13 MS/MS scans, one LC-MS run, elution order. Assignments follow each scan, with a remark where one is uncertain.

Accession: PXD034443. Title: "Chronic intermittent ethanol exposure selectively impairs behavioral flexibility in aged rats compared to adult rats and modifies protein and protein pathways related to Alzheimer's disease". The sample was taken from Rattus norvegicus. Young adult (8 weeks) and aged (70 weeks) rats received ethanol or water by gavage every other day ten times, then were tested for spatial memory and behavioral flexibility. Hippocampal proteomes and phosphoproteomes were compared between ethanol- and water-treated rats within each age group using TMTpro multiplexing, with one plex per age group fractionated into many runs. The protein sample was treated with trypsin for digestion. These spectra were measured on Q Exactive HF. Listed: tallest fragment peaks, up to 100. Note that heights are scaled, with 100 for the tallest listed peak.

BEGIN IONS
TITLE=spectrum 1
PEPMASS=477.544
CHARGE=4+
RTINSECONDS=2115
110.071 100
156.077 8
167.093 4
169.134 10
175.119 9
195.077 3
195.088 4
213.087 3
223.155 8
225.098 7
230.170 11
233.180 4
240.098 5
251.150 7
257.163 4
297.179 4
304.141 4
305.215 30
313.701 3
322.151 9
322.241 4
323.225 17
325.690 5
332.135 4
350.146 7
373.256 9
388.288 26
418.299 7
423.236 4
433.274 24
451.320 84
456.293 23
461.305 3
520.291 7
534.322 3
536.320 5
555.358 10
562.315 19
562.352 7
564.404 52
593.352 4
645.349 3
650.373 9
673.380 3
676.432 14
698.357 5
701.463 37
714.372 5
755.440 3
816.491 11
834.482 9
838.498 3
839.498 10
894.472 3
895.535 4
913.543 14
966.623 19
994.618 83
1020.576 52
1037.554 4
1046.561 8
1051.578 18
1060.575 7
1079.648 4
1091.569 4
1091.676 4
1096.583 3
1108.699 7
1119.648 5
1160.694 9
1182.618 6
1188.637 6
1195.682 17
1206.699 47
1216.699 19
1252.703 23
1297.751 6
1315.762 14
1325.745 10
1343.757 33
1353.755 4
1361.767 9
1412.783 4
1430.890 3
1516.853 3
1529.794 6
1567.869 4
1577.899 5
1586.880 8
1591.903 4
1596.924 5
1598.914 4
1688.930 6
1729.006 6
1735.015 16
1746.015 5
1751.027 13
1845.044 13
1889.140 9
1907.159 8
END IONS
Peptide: (+304.21)-QEK(+304.21)PN(+0.98)HIK(+304.21)
Estimated confidence: 99%
Fragment annotation: 451.320: y1, 564.404: y2, 701.463: y3, 816.491: y4, 913.543: y5, 433.274: b1, 562.315: b2, 994.618: b3, 1091.676: b4, 1206.699: b5, 1343.757: b6, 1325.745: b6-H2O, 534.322: a2, 966.623: a3, 1315.762: a6, 1907.159: prec, 213.087: int PN(+0.98), 223.155: int HI-CO, 251.150: int HI, 350.146: int PN(+0.98)H, 562.352: int EK(+304.21), 110.071: immonium H, 305.215: whole tag

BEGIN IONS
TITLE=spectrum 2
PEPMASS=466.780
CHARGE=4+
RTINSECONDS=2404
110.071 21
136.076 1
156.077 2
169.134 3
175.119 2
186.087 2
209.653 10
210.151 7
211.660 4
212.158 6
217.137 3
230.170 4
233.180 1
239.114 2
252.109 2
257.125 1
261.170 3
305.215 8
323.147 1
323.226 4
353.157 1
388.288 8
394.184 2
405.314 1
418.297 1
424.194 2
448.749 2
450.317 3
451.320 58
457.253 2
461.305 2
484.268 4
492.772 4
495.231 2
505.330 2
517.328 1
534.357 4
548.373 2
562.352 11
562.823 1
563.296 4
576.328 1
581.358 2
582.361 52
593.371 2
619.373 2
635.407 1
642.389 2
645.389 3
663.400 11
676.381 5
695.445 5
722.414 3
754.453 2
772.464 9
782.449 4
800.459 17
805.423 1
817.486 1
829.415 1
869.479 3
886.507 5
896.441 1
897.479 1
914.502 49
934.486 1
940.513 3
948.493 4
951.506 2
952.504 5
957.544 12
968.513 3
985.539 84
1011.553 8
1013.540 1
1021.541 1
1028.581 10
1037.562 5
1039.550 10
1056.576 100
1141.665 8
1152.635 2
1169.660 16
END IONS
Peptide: K(+304.21)ETHNAAIIMK(+304.21)
Estimated confidence: 85%
Also possible: (+304.21)-KETHNAAIIMK(+304.21), probability 15%
Too few site-determining ions to place the modification firmly.
Fragment annotation (best match): 451.320: y1, 582.361: y2, 695.445: y3, 562.352: b2, 663.400: b3, 800.459: b4, 914.502: b5, 985.539: b6, 1056.576: b7, 1169.660: b8, 645.389: b3-H2O, 782.449: b4-H2O, 897.479: b5-NH3, 448.749: b5-H2O²⁺, 968.513: b6-NH3, 484.268: b6-H2O²⁺, 1039.550: b7-NH3, 1152.635: b8-NH3, 576.328: b8-H2O²⁺, 405.314: a1, 534.357: a2, 635.407: a3, 772.464: a4, 886.507: a5, 957.544: a6, 1028.581: a7, 1141.665: a8, 186.087: int NA, 239.114: int TH, 252.109: int HN, 257.125: int NAA, 323.147: int HNA, 353.157: int THN, 394.184: int HNAA, 424.194: int THNA, 110.071: immonium H, 305.215: whole tag

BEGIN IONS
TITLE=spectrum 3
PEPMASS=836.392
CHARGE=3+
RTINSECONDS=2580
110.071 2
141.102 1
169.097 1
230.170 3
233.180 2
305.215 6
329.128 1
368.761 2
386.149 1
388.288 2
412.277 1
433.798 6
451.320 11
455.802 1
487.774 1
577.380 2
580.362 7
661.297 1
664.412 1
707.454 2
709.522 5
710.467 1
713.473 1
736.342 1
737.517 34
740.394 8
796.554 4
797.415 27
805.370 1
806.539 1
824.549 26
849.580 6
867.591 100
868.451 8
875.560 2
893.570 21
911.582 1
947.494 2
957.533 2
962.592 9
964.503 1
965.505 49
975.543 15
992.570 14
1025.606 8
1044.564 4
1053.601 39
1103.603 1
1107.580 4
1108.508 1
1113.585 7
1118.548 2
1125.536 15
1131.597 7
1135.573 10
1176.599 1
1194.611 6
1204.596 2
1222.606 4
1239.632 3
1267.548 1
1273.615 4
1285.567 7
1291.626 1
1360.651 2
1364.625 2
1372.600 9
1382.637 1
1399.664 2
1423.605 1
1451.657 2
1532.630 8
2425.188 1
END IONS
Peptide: (+304.21)-K(+304.21)SC(+47.98)C(+57.02)SC(+57.02)C(+57.02)PAGC(+57.02)EK(+304.21)
Estimated confidence: 90%
Fragment annotation: 451.320: y1, 580.362: y2, 740.394: y3, 797.415: y4, 868.451: y5, 965.505: y6, 1125.536: y7, 1285.567: y8, 1372.600: y9, 1532.630: y10, 737.517: b1, 824.549: b2, 975.543: b3, 1135.573: b4, 1222.606: b5, 1382.637: b6, 947.494: y6-H2O, 1108.508: y7-NH3, 1267.548: y8-H2O, 806.539: b2-H2O, 957.533: b3-H2O, 1118.548: b4-NH3, 1204.596: b5-H2O, 1364.625: b6-H2O, 709.522: a1, 796.554: a2, 1107.580: a4, 1194.611: a5, 141.102: int PA-CO, 169.097: int PA, 329.128: int C(+57.02)PA, 386.149: int C(+57.02)PAG, 305.215: whole tag

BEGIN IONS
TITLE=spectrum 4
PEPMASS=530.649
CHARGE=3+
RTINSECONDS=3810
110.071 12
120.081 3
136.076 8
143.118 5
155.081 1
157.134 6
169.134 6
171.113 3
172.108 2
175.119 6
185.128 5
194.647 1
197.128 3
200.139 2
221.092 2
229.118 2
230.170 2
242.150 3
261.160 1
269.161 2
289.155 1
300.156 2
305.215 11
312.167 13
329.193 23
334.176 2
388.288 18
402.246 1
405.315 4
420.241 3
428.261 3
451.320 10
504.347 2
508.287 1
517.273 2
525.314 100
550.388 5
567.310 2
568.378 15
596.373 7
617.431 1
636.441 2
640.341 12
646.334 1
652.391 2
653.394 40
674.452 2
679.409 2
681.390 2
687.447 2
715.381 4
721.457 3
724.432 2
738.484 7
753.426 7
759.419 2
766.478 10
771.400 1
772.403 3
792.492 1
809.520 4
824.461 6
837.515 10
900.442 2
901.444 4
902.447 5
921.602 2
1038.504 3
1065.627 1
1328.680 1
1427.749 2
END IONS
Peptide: K(+304.21)YGLALDPVPGR
Estimated confidence: 98%
Fragment annotation: 175.119: y1, 329.193: y3, 428.261: y4, 525.314: y5, 640.341: y6, 753.426: y7, 824.461: y8, 596.373: b2, 653.394: b3, 766.478: b4, 837.515: b5, 1065.627: b7, 312.167: y3-NH3, 508.287: y5-NH3, 405.315: a1, 568.378: a2, 738.484: a4, 809.520: a5, 143.118: int GL-CO, 155.081: int PG, 157.134: int LA-CO, 169.134: int PV-CO, 171.113: int GL, 185.128: int LA, 197.128: int PV, 221.092: int YG, 229.118: int LD, 242.150: int GLA, 300.156: int ALD, 334.176: int YGL, 136.076: immonium Y, 305.215: whole tag

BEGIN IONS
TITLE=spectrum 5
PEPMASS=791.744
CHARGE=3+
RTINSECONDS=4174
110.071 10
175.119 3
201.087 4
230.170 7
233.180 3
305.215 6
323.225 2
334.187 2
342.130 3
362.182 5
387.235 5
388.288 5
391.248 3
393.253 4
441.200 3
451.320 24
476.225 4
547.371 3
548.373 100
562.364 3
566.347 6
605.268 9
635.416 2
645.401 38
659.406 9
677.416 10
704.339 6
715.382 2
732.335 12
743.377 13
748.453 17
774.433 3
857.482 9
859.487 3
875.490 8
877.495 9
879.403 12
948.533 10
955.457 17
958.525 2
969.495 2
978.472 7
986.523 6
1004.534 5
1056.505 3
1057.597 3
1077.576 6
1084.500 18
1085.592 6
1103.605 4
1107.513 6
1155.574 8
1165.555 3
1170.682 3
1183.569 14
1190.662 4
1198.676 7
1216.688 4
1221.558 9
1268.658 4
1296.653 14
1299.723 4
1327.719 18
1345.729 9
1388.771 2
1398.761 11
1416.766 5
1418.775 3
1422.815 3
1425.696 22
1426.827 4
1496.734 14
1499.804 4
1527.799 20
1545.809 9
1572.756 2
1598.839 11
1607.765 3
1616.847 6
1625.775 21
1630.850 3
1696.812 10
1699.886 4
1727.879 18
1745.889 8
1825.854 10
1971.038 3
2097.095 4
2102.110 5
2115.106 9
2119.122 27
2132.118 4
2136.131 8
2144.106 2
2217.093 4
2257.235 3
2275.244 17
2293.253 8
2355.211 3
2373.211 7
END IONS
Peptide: (+304.21)-TRT(+79.97)PDEVLEAEAEPK(+304.21)
Estimated confidence: 90%
Fragment annotation: 451.320: y1, 548.373: y2, 677.416: y3, 748.453: y4, 877.495: y5, 948.533: y6, 1077.576: y7, 1190.662: y8, 1418.775: y10, 1630.850: y12, 562.364: b2, 743.377: b3, 955.457: b5, 1084.500: b6, 1183.569: b7, 1296.653: b8, 1425.696: b9, 1496.734: b10, 1625.775: b11, 1696.812: b12, 1825.854: b13, 659.406: y3-H2O, 859.487: y5-H2O, 645.401: b3-H3PO4, 857.482: b5-H3PO4, 986.523: b6-H3PO4, 1085.592: b7-H3PO4, 1165.555: b7-H2O, 1198.676: b8-H3PO4, 1327.719: b9-H3PO4, 1398.761: b10-H3PO4, 1527.799: b11-H3PO4, 1607.765: b11-H2O, 1598.839: b12-H3PO4, 1727.879: b13-H3PO4, 715.382: a3, 1056.505: a6, 1155.574: a7, 1268.658: a8, 2373.211: prec, 201.087: int EA, 342.130: int PDE, 441.200: int PDEV, 305.215: whole tag

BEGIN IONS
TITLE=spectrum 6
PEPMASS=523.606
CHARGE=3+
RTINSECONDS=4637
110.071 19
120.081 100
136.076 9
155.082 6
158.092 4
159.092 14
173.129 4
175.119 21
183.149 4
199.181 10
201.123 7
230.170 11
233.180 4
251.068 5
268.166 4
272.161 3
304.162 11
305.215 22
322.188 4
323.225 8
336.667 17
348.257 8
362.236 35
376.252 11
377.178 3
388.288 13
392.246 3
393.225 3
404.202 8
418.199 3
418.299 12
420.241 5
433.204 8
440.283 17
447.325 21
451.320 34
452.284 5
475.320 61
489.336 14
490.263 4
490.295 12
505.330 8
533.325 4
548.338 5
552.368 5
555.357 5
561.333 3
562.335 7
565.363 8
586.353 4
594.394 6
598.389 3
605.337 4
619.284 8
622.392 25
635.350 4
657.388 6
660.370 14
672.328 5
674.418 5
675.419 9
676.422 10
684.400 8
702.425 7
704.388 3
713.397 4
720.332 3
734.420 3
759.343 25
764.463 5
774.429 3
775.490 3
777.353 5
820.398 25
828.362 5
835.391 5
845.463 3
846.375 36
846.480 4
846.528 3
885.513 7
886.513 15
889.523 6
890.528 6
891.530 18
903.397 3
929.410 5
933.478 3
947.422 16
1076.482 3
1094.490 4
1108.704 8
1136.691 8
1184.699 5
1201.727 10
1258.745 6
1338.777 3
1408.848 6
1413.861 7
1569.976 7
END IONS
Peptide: (+304.21)-GIFTS(-18.01)GTWEER
Estimated confidence: 85%
Fragment annotation: 175.119: y1, 304.162: y2, 433.204: y3, 619.284: y4, 720.332: y5, 777.353: y6, 846.375: y7, 947.422: y8, 1094.490: y9, 362.236: b1, 475.320: b2, 622.392: b3, 158.092: y1-NH3, 759.343: y6-H2O, 828.362: y7-H2O, 929.410: y8-H2O, 1076.482: y9-H2O, 447.325: a2, 594.394: a3, 120.081: immonium F, 159.092: immonium W, 305.215: whole tag

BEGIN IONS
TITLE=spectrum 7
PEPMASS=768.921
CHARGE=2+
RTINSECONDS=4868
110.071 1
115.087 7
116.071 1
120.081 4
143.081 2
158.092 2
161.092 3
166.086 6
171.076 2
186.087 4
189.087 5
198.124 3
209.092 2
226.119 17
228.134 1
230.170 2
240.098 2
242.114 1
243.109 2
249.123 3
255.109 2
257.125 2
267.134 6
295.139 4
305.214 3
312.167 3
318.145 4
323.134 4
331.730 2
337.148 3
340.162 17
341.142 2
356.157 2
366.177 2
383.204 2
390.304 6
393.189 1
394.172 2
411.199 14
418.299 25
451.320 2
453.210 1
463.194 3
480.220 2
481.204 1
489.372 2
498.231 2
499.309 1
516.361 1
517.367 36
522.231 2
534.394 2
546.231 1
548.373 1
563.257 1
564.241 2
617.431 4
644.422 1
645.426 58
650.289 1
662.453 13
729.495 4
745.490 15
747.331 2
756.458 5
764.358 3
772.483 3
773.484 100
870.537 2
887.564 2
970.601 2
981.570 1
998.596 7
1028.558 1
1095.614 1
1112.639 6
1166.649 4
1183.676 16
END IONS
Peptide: (+304.21)-LVQQPQNASTF
Estimated confidence: 99%
Fragment annotation: 166.086: y1, 267.134: y2, 764.358: y7, 418.299: b1, 517.367: b2, 645.426: b3, 773.484: b4, 870.537: b5, 998.596: b6, 1112.639: b7, 1183.676: b8, 249.123: y2-H2O, 747.331: y7-NH3, 756.458: b4-NH3, 981.570: b6-NH3, 1095.614: b7-NH3, 1166.649: b8-NH3, 390.304: a1, 489.372: a2, 617.431: a3, 745.490: a4, 970.601: a6, 158.092: int NA-CO, 161.092: int ST-CO, 171.076: int ST-H2O, 186.087: int NA, 189.087: int ST, 198.124: int QP-CO, 226.119: int QP, 228.134: int VQ, 243.109: int QN, 257.125: int QQ, 340.162: int PQN, 411.199: int PQNA, 498.231: int PQNAS, 120.081: immonium F, 305.214: whole tag

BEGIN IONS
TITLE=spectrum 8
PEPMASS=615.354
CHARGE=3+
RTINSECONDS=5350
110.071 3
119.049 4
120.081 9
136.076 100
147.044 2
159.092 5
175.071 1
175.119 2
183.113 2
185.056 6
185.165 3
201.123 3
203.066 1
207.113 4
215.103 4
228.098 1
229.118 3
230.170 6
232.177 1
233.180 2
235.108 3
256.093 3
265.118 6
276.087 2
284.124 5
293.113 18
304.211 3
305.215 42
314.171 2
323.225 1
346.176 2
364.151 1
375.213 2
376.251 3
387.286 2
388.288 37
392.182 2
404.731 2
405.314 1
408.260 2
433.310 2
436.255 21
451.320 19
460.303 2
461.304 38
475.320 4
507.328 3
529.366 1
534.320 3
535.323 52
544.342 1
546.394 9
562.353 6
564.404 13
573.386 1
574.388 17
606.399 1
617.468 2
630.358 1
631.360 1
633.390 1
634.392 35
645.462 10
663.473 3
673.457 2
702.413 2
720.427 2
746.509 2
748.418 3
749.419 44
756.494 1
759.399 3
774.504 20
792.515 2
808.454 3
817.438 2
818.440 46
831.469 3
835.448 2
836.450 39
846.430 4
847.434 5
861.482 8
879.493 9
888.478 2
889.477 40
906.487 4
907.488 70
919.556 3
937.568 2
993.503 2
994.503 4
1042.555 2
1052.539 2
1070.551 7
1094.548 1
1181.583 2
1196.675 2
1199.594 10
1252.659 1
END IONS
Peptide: (+304.21)-MVVDSAYE(-18.01)VIK(+304.21)
Estimated confidence: 85%
Fragment annotation: 451.320: y1, 564.404: y2, 663.473: y3, 774.504: y4, 937.568: y5, 436.255: b1, 535.323: b2, 634.392: b3, 749.419: b4, 836.450: b5, 907.488: b6, 1070.551: b7, 1181.583: b8, 433.310: y1-H2O, 546.394: y2-H2O, 645.462: y3-H2O, 756.494: y4-H2O, 919.556: y5-H2O, 818.440: b5-H2O, 889.477: b6-H2O, 1052.539: b7-H2O, 408.260: a1, 507.328: a2, 606.399: a3, 808.454: a5, 879.493: a6, 1042.555: a7, 175.071: int DS-CO, 185.056: int DS-H2O, 203.066: int DS, 207.113: int AY-CO, 215.103: int VD, 235.108: int AY, 314.171: int VVD, 136.076: immonium Y, 305.215: whole tag

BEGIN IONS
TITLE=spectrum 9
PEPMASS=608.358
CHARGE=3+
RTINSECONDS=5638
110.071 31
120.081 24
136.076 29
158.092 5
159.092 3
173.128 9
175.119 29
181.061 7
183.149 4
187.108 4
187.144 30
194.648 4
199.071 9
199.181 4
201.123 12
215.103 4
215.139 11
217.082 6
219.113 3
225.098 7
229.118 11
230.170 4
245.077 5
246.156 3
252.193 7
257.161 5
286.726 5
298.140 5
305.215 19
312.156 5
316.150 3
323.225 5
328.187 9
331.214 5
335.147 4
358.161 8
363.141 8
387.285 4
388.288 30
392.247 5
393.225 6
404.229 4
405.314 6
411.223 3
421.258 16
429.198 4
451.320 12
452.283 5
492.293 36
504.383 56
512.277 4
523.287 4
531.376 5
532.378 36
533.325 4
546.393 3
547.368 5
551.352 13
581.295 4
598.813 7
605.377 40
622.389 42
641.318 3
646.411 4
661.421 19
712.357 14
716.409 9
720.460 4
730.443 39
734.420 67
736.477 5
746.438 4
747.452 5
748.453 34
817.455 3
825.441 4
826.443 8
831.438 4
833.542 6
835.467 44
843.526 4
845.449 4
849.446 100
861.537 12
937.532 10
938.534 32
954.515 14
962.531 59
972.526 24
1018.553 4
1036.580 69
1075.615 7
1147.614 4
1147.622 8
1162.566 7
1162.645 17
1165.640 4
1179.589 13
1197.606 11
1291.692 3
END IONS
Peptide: K(+304.21)VESLLDELAFVR
Estimated confidence: 98%
Fragment annotation: 175.119: y1, 421.258: y3, 492.293: y4, 605.377: y5, 734.420: y6, 849.446: y7, 962.531: y8, 1075.615: y9, 1162.645: y10, 1291.692: y11, 532.378: b2, 661.421: b3, 331.214: b3²⁺, 748.453: b4, 861.537: b5, 158.092: y1-NH3, 257.161: y2-NH3, 404.229: y3-NH3, 716.409: y6-H2O, 831.438: y7-H2O, 730.443: b4-H2O, 843.526: b5-H2O, 405.314: a1, 504.383: a2, 720.460: a4, 833.542: a5, 173.128: int SL-CO, 199.071: int ES-H2O, 201.123: int SL, 217.082: int ES, 219.113: int AF, 229.118: int VE, 245.077: int DE, 298.140: int VES-H2O, 316.150: int VES, 358.161: int LDE, 429.198: int DELA, 120.081: immonium F, 305.215: whole tag

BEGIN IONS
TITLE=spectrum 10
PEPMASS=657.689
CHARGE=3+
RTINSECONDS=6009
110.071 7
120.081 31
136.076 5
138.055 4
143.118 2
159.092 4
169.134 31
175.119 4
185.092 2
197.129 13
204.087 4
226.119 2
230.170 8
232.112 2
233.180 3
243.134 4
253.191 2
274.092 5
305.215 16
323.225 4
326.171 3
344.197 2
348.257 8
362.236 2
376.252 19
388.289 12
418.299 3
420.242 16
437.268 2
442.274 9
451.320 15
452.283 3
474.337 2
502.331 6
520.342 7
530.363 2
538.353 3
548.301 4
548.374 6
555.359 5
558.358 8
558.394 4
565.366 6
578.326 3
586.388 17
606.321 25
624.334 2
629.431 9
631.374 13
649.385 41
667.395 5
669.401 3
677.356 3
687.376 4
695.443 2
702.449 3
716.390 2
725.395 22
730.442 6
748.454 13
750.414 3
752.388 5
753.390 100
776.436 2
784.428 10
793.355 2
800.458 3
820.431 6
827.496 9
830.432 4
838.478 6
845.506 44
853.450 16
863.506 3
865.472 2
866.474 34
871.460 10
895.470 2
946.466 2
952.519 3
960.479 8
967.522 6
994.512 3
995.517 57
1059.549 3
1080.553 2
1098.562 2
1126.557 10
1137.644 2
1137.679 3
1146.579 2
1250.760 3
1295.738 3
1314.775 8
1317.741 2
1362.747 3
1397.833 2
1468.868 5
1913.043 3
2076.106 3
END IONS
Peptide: no peptide assigned

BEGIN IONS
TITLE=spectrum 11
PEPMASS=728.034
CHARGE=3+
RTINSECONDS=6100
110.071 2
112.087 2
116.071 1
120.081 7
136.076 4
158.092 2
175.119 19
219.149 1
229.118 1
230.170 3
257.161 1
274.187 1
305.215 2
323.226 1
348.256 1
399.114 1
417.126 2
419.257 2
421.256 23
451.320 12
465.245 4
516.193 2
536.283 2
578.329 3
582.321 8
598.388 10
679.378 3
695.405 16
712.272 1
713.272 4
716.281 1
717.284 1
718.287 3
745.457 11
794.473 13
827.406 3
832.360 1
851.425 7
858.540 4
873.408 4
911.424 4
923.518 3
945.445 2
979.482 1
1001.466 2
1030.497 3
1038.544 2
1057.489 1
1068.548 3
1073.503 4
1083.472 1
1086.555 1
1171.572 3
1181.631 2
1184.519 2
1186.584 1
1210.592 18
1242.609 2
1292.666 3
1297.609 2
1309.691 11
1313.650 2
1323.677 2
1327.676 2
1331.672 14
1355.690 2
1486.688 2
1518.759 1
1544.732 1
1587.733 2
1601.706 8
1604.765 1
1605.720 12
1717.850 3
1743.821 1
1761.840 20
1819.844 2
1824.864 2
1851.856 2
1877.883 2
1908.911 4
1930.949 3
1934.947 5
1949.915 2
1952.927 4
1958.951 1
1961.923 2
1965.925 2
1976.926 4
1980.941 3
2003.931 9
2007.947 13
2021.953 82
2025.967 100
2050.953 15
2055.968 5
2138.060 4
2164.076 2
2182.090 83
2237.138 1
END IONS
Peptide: (+304.21)-C(+57.02)ITGDQLGALYQDFVR and a sodium ion in place of a proton (+21.982 Da), position not fixed by the fragments
Estimated confidence: 90%
Fragment annotation: 175.119: y1, 274.187: y2, 421.256: y3, 536.283: y4, 827.406: y6, 1068.548: y9, 1181.631: y10, 1309.691: y11, 1604.765: y14, 1717.850: y15, 465.245: b1, 578.329: b2, 679.378: b3, 873.408: b5, 1001.466: b6, 1171.572: b8, 1242.609: b9, 1355.690: b10, 1518.759: b11, 1761.840: b13, 1908.911: b14, 158.092: y1-NH3, 257.161: y2-NH3, 1292.666: y11-NH3, 1486.688: y13-NH3, 1587.733: y14-NH3, 1743.821: b13-H2O, 2182.090: prec, 112.087: immonium R-NH3, 120.081: immonium F, 136.076: immonium Y, 305.215: whole tag

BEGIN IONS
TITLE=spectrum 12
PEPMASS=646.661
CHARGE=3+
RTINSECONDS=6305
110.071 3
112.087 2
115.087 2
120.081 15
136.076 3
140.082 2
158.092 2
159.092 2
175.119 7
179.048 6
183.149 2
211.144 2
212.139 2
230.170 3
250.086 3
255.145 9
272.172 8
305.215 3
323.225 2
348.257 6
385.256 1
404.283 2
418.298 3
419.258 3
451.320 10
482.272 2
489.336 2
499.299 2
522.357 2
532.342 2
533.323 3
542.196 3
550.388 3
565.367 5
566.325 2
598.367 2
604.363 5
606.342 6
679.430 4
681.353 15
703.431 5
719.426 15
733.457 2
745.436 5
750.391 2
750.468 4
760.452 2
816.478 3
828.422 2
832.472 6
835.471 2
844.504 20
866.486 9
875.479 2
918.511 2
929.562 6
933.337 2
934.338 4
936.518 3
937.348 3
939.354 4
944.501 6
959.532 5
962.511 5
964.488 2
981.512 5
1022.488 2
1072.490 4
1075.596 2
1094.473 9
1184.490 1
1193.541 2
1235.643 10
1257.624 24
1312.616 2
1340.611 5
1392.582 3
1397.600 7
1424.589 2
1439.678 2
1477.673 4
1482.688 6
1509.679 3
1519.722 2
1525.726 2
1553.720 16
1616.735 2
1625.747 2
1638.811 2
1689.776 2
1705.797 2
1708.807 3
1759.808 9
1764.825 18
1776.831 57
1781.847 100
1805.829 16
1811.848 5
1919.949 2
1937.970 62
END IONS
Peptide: (+304.21)-NFDFEDVFVNIPR with a sodium ion in place of a proton (+21.982 Da); the site is not settled
Estimated confidence: 90%
Fragment annotation: 175.119: y1, 272.172: y2, 385.256: y3, 499.299: y4, 598.367: y5, 745.436: y6, 844.504: y7, 959.532: y8, 1257.624: y10, 1519.722: y12, 419.258: b1, 566.325: b2, 681.353: b3, 828.422: b4, 1094.473: b6, 1193.541: b7, 1340.611: b8, 1439.678: b9, 1553.720: b10, 158.092: y1-NH3, 255.145: y2-NH3, 482.272: y4-NH3, 1312.616: a8, 1525.726: a10, 1937.970: prec, 112.087: immonium R-NH3, 120.081: immonium F, 305.215: whole tag

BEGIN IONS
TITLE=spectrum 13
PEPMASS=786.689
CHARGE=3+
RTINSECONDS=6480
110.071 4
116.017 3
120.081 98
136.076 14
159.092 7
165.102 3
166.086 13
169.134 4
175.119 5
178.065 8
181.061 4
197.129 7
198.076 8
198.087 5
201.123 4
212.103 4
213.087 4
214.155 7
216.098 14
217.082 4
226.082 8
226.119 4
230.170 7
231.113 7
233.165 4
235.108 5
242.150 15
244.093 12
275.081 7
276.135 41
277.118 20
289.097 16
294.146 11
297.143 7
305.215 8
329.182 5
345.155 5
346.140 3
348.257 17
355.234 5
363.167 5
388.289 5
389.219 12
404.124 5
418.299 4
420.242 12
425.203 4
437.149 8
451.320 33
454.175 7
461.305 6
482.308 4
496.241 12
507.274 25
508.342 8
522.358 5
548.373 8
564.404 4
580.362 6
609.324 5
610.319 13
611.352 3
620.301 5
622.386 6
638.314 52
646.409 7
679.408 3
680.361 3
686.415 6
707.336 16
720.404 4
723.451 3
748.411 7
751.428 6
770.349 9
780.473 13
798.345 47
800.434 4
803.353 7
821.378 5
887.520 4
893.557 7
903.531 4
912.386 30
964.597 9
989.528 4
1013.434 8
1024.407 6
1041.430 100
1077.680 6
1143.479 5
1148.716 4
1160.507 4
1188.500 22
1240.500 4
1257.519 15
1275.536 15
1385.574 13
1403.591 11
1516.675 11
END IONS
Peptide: (+304.21)-DSMC(+57.02)NEFSQIFQLC(+57.02)QF
Estimated confidence: 99%
Fragment annotation: 166.086: y1, 294.146: y2, 454.175: y3, 420.242: b1, 507.274: b2, 638.314: b3, 798.345: b4, 912.386: b5, 1041.430: b6, 1188.500: b7, 1275.536: b8, 1403.591: b9, 1516.675: b10, 276.135: y2-H2O, 277.118: y2-NH3, 437.149: y3-NH3, 620.301: b3-H2O, 1024.407: b6-NH3, 1257.519: b8-H2O, 1385.574: b9-H2O, 610.319: a3, 770.349: a4, 1013.434: a6, 1160.507: a7, 198.087: int SQ-H2O, 214.155: int QI-CO, 216.098: int SQ, 226.082: int NE-H2O, 235.108: int FS, 242.150: int QI, 244.093: int NE, 275.081: int C(+57.02)N, 289.097: int C(+57.02)Q, 329.182: int SQI, 345.155: int FSQ-H2O, 363.167: int FSQ, 389.219: int QIF, 404.124: int C(+57.02)NE, 120.081: immonium F, 305.215: whole tag